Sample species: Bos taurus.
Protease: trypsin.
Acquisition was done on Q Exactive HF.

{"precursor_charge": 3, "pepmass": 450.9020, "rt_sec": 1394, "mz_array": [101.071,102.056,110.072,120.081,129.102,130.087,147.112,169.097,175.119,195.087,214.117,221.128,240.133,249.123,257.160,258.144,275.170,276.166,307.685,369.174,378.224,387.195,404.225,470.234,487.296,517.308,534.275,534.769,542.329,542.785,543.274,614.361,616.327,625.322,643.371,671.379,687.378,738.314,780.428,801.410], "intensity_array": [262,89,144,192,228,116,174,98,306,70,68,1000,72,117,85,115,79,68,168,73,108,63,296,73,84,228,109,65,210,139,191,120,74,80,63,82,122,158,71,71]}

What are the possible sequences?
{"TFQGHHTPAVQK": "99%"}

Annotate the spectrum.
147.112 is y(1)+, 275.170 is y(2)+, 542.329 is y(5)+, 643.371 is y(6)+, 780.428 is y(7)+, 625.322 is y(11)++, 249.123 is b(2)+, 129.102 is y(1)-H2O+, 130.087 is y(1)-NH3+, 257.160 is y(2)-H2O+, 258.144 is y(2)-NH3+, 542.785 is y(10)-H2O++, 543.274 is y(10)-NH3++, 616.327 is y(11)-H2O++, 221.128 is a(2)+, 169.097 is int. PA, 195.087 is int. GH, 101.071 is immonium Q, 110.072 is immonium H, 120.081 is immonium F